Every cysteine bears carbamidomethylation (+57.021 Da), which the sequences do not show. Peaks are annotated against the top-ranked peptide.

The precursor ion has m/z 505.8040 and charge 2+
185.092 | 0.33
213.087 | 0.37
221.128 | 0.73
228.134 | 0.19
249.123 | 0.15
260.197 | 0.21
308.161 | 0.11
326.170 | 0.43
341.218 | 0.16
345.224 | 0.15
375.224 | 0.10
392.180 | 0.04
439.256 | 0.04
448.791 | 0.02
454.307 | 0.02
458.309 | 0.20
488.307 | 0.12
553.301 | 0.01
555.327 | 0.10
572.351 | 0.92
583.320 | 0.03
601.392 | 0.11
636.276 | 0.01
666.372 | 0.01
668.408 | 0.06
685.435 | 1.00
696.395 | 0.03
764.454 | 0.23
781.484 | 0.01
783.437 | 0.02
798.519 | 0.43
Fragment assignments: 345.224 y(3) +IGR, 458.309 y(4) +L, 572.351 y(5) +N, 685.435 y(6) +L, 798.519 y(7) +L, 213.087 b(2) +DP, 326.170 b(3) +L, 439.256 b(4) +L, 553.301 b(5) +N, 555.327 y(5)-NH3, 668.408 y(6)-NH3, 308.161 b(3)-H2O, 185.092 a(2), 228.134 internal LN, 341.218 internal LLN
Interpretation: DPLLNLIGR (almost certain, 99%)
PTMs: none
Molecular formula: C45H79N13O13
Calculated monoisotopic mass: 1009.5920 Da
Error: +1.4 ppm
Bond coverage: 5 of 8
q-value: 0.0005
From protein: Uncharacterized protein (LOC106570873, A0ABM3CXL7)
Species: Salmo salar
Order not fixed by the main ion series: D1-P2, I7-R9

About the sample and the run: The sample under study is from Salmo salar. Experimental condition: material: blood plasma. Protein digestion was performed with trypsin. Analysis was carried out on Q Exactive.